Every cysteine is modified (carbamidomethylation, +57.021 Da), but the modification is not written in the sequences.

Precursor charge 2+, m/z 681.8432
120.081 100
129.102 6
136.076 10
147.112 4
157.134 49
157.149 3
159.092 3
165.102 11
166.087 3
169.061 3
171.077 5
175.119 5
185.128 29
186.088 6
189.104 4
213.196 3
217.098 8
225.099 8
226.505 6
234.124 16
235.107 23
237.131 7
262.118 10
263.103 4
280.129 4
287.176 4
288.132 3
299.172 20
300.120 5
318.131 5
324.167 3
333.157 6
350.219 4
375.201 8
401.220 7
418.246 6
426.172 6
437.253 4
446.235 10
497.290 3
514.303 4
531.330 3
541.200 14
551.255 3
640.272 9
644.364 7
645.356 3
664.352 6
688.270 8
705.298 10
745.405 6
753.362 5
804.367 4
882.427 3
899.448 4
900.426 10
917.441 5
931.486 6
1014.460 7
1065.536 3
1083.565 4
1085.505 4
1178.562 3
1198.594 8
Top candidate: LANFLVHSSNNF
Reliability: very strong, 99%
Mods: none | Elemental formula: C62H91N17O18 | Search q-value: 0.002 | Source protein: Islet amyloid polypeptide (IAPP, P10997) | Organism: Homo sapiens | Peptide ends: one end was not made by the enzyme | Residues the ladder does not order: L1-A2, H7-N10
Peak identities: {"120.081": "imm. F", "157.134": "a2", "166.087": "y1", "185.128": "b2", "186.088": "internal AN", "225.099": "internal HS", "262.118": "y2-H2O", "263.103": "y2-NH3", "280.129": "y2", "299.172": "b3", "324.167": "internal VHS", "333.157": "internal ANF", "350.219": "internal LVH", "375.201": "internal NFL", "418.246": "a4", "426.172": "internal HSSN", "437.253": "internal LVHS", "446.235": "b4", "497.290": "internal FLVH", "688.270": "y6-NH3", "705.298": "y6", "804.367": "y7", "899.448": "y8-H2O", "900.426": "y8-NH3", "917.441": "y8", "1065.536": "b10-H2O", "1083.565": "b10", "1178.562": "y10"}

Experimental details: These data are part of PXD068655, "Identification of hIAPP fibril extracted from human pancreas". The material is from Homo sapiens. Fibrils treated with HFIP, SDS-PAGE, band excised; in-gel reduction with DTT, alkylation with iodoacetamide, trypsin digestion, acetonitrile/formic acid extraction, desalting; nanoLC (Vanquish Neo) on Orbitrap Exploris 480, 60 min gradient, label-free. The sample: material: pancreas, extracted amyloid fibrils; extract: HFIP-treated fibrils, SDS-PAGE gel band at hIAPP size, in-gel tryptic digest. The enzyme used for digestion was trypsin. Fragmentation was done with HCD.